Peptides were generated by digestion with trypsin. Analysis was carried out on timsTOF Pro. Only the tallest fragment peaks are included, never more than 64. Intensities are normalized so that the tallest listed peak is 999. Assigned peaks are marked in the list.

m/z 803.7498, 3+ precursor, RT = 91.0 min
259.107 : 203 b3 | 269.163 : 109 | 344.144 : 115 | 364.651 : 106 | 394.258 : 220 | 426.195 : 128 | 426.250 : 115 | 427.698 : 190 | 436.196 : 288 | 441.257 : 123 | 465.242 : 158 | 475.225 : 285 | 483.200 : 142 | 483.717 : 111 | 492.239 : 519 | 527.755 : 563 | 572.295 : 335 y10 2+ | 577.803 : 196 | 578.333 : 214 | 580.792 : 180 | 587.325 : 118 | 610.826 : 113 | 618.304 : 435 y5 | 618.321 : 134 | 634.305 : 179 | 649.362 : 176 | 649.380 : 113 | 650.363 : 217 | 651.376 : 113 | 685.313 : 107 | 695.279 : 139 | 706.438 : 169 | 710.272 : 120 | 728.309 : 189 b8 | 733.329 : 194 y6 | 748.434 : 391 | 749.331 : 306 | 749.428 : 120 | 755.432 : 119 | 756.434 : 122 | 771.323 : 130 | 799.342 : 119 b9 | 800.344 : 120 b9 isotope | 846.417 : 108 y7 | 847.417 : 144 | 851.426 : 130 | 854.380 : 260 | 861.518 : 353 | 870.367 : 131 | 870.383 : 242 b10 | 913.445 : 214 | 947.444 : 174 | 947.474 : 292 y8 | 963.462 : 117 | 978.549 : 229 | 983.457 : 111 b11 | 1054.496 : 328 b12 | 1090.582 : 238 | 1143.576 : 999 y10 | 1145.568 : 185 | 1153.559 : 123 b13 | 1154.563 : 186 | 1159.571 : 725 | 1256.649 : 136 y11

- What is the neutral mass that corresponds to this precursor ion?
  The neutral mass is 2408.228 Da, from (m/z − 1.00728) × 3.

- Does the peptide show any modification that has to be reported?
  Yes, it carries oxidation on M4.

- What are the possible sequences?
  NSGM[+15.9949]PPGAAAIAVLPVTLDTPMNR (confident)